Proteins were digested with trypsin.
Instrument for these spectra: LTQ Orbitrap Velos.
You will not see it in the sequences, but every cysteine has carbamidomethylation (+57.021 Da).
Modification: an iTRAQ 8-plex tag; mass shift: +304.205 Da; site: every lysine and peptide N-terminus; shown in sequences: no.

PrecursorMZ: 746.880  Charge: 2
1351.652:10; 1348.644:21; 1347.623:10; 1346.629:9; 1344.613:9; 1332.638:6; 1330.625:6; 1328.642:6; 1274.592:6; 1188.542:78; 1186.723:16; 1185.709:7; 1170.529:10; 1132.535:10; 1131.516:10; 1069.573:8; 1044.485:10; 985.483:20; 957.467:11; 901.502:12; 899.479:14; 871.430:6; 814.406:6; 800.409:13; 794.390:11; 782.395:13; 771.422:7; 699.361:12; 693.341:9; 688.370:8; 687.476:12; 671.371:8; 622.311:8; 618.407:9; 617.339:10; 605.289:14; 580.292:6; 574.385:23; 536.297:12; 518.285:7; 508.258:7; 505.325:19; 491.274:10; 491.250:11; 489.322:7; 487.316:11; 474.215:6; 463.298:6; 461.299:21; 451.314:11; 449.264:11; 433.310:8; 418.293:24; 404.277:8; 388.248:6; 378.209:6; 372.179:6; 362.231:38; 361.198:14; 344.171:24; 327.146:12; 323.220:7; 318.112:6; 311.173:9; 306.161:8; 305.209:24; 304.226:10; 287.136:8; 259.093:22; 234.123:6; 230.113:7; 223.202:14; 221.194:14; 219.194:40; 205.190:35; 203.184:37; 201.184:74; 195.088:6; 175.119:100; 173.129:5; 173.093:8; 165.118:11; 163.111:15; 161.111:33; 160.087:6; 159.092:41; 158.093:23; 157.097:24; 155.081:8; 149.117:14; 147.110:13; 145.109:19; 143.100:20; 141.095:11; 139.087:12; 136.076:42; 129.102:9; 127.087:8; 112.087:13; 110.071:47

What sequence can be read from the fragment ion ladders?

Precursor: m/z 746.880; charge: 2+; neutral mass: 1491.745 Da.

y ladder, read from the C-terminal end, beginning with water plus a proton (19.018):
y1 175.119: +156.101 = R
y2 361.198: +186.079 = W
y3 508.258: +147.060 = F
y4 622.311: +114.053 = N
y5 693.341: +71.030 = A
y6 794.390: +101.049 = T
y7 957.467: +163.077 = Y
y8 1044.485: +87.018 = S
y9 1131.516: +87.031 = S
Going from the last y ion to the whole peptide (MH+): 361.24 = G with the terminal +304.21

Reading from the N-terminal end, the b series starts at a proton (1.007):
b1 362.231: +361.224 = G with the terminal +304.21
b2 449.264: +87.033 = S
b3 536.297: +87.033 = S
b4 699.361: +163.064 = Y
b5 800.409: +101.048 = T
b6 871.430: +71.021 = A
b7 985.483: +114.053 = N
b8 1132.535: +147.052 = F
Last b ion to MH+ minus water: 342.21 = a stretch that the mass alone does not identify

Peptide match GSSYTANFWR; calc. mass 1491.741 Da.

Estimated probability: 99%
Fragment assignments:
112.087	imm(R-NH3)
136.076	imm(Y)
158.093	y1-NH3
159.092	imm(W)
175.119	y1
287.136	int. TAN
305.209	whole tag
344.171	y2-NH3
361.198	y2
362.231	b1
449.264	b2
508.258	y3
518.285	b3-H2O
536.297	b3
605.289	y4-NH3
622.311	y4
693.341	y5
699.361	b4
782.395	b5-H2O
794.390	y6
800.409	b5
871.430	b6
957.467	y7
985.483	b7
1044.485	y8
1131.516	y9
1132.535	b8